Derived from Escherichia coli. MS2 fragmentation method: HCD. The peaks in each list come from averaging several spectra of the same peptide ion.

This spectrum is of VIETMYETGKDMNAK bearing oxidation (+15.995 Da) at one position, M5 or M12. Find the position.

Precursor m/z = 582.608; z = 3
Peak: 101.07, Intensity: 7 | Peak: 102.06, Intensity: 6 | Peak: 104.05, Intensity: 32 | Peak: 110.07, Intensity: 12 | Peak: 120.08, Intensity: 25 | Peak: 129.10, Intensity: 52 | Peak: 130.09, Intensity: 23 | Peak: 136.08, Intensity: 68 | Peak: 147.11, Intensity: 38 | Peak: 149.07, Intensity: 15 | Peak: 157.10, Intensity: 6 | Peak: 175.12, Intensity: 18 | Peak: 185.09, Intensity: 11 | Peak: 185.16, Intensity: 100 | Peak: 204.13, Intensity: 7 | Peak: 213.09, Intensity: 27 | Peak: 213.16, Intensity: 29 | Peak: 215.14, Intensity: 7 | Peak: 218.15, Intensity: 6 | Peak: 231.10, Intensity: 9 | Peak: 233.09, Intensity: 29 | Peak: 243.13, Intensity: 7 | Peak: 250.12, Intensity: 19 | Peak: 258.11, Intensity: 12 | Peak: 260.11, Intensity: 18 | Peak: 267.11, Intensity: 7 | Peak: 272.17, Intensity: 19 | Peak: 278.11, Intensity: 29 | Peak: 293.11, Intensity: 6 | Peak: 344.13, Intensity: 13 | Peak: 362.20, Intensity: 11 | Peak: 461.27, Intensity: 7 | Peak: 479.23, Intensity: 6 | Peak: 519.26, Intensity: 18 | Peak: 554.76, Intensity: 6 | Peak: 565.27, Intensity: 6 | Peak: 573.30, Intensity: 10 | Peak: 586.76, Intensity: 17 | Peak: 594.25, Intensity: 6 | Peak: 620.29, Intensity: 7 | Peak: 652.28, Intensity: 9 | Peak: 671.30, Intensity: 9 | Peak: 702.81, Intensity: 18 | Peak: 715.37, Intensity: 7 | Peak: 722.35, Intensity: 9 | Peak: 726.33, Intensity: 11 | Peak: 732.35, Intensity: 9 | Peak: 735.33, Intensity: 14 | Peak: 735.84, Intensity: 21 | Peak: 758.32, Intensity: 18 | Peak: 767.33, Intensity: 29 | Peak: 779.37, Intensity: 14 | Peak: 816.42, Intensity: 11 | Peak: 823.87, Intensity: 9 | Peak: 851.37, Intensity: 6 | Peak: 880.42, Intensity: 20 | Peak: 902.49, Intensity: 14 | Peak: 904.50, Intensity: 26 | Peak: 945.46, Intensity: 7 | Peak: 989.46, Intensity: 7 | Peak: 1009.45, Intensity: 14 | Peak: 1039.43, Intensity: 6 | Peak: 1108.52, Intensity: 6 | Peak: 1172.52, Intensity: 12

The peptide is VIETMYETGKDM[Oxidation]NAK, with the modification on M12. Localization to M12 is in line with y10 2+ at 586.76, y8 at 880.42 and y9 at 1009.45; localization to M5 is not.

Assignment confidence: almost certain
Fragment assignments: immonium E at 102.06 | immonium M at 104.05 | y1-H2O at 129.10 | y1-NH3 at 130.09 | immonium Y at 136.08 | y1 at 147.11 | a2 at 185.16 | ET-H2O internal at 213.09 | b2 at 213.16 | IE-CO internal at 215.14 | y2 at 218.15 | ET internal at 231.10 | TM internal at 233.09 | IE internal at 243.13 | YE internal at 293.11 | y10-CH4SO 2+ at 554.76 | y10 2+ at 586.76 | y5 at 594.25 | y11-CH4SO 2+ at 620.29 | y11 2+ at 652.28 | y12 2+ at 702.81 | y7-CH4SO at 715.37 | y6 at 722.35 | y13-CH4SO 2+ at 735.33 | y13-CH4SO 2+ M+1 at 735.84 | y13-H2O 2+ at 758.32 | y13 2+ at 767.33 | y7 at 779.37 | y8-CH4SO at 816.42 | y14 2+ at 823.87 | y8 at 880.42 | y9-CH4SO at 945.46 | y9 at 1009.45 | y10-CH4SO at 1108.52 | y10 at 1172.52